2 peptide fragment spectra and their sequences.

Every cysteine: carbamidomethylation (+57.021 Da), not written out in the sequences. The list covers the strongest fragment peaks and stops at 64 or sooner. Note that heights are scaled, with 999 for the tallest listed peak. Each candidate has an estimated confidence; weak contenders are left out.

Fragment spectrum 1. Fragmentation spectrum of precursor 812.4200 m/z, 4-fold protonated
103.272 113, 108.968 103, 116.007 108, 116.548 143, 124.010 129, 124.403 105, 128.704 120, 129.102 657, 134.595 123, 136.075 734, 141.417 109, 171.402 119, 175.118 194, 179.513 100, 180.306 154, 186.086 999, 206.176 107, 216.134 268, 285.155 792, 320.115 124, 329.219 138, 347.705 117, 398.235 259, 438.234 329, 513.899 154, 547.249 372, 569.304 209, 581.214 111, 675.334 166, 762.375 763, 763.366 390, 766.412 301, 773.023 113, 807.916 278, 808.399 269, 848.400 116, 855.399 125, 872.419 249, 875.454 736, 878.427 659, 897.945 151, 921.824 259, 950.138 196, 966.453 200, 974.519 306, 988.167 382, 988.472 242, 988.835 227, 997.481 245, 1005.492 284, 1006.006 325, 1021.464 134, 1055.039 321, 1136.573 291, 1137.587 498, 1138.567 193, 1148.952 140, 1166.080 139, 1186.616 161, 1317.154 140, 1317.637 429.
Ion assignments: 175.118 y1; 547.249 y5; 675.334 y6; 762.375 y7; 875.454 y8; 438.234 y8^2; 974.519 y9; 1137.587 y10; 569.304 y10^2; 1317.154 y24^2; 878.427 y24^3; 950.138 y26^3; 186.086 b2; 285.155 b3; 398.235 b4; 1005.492 b19^2; 1055.039 b20^2; 1136.573 b21^2; 807.916 precursor-17^4; 216.134 internal SK; 329.219 internal LSK; 136.075 imm. Y
First choice: GQVLSKPGSINPHTTFESEVYVLSKEEGGR picked at isotope +1
Posterior probability: 85%
Could also be: GQVLSKPGSIN(deam)PHTTFESEVYVLSKEEGGR, 5%
Either deamidation, or the instrument picked a heavier isotope.
Modified residues: none; Chemical formula: C142H225N39O48; Monoisotopic mass: 3244.6364 Da; Cleavages seen: 12 of 29; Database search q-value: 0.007

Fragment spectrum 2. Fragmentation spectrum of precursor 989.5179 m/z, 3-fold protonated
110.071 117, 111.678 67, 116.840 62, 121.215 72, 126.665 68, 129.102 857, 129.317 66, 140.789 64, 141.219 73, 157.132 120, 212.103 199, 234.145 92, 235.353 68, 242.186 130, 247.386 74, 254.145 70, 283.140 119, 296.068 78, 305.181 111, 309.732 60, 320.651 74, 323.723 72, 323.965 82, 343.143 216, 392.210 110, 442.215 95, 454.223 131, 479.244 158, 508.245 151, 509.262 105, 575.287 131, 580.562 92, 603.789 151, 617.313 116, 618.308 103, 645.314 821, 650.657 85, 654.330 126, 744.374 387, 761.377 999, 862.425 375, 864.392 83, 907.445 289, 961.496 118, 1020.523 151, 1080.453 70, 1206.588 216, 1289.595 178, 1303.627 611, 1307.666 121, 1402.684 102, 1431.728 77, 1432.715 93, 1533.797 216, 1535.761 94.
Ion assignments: 234.145 y2; 305.181 y3; 392.210 y4; 479.244 y5; 761.377 y8; 862.425 y9; 961.496 y10; 1303.627 y13; 1431.728 y14; 508.245 b5; 645.314 b6; 744.374 b7; 907.445 b8; 454.223 b8^2; 1020.523 b9; 575.287 b10^2; 1206.588 b11; 603.789 b11^2; 654.330 b12^2; 1533.797 b14; 129.102 y1-18; 1402.684 b13-18; 157.132 a2; 617.313 a6; 212.103 internal PN; 242.186 internal LK; 283.140 internal PGQ; 343.143 internal PNM; 110.071 imm. H
First choice: ALADHHVYLEGTLLKPNMVTPGQSSASK picked at isotope +2
Posterior probability: 99%
Modified residues: none; Chemical formula: C130H210N36O41S; Monoisotopic mass: 2963.5175 Da; Cleavages seen: 17 of 27

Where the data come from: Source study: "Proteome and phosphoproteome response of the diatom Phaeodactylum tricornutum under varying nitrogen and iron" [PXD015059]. Sample conditions: organism: Phaeodactylum tricornutum; material: cells. Digestion of the proteins employed trypsin. Mass spectrometer: LTQ Orbitrap Velos.